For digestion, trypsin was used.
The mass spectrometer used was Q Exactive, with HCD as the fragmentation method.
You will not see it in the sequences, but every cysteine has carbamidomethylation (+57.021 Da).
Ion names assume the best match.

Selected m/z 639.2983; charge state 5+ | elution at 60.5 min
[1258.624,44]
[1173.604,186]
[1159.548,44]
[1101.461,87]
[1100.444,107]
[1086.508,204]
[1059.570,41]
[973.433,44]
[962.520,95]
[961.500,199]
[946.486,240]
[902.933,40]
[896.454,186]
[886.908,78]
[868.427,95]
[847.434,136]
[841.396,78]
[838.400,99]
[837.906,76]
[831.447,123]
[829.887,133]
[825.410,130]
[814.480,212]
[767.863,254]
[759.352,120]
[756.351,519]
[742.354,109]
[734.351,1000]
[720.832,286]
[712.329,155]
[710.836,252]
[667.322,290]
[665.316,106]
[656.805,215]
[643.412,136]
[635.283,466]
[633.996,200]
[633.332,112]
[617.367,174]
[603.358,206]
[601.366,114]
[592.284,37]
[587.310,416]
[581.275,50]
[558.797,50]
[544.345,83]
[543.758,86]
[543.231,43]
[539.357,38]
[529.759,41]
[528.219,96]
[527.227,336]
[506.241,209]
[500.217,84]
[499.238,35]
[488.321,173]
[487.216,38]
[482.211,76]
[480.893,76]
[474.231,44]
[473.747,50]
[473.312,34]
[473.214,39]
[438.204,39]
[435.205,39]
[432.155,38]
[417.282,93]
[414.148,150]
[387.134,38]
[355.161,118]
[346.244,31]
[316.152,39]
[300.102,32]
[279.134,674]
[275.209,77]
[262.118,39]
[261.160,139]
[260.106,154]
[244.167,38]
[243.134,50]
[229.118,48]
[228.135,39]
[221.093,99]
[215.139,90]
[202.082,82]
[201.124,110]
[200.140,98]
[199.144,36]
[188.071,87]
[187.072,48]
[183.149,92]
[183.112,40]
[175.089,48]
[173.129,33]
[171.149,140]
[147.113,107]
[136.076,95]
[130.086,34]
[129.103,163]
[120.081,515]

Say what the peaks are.
y1+	147.113
y2+	275.209
y3+	346.244
y4+	417.282
y5+	488.321
y6+	617.367
y8+	831.447
y9+	946.486
y9++	473.747
y10+	1059.570
y11++	558.797
y12+	1173.604
y12++	587.310
y13++	667.322
y14++	710.836
y14+++	474.231
y15++	767.863
y16++	841.396
b2+	260.106
b8+	973.433
b8++	487.216
b9+	1086.508
b9++	543.758
b10++	592.284
b11++	656.805
b11+++	438.204
b12++	720.832
b12+++	480.893
b13++	756.351
b14++	829.887
b15++	886.908
y1-H2O+	129.103
y1-NH3+	130.086
y15-NH3++	759.352
b12-NH3++	712.329
int GE	187.072
int AK	200.140
int LD-CO	201.124
int NS	202.082
int GGL	228.135
int LD	229.118
int FN	262.118
int PEQ	355.161
imm F	120.081

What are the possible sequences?
VCKGEFDHLPEQAFNSCGGLDDVEAAAKK [99%]

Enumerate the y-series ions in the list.
y1, y2, y3, y4, y5, y6, y8, y9, y10, y11, y12, y13, y14, y15 and y16.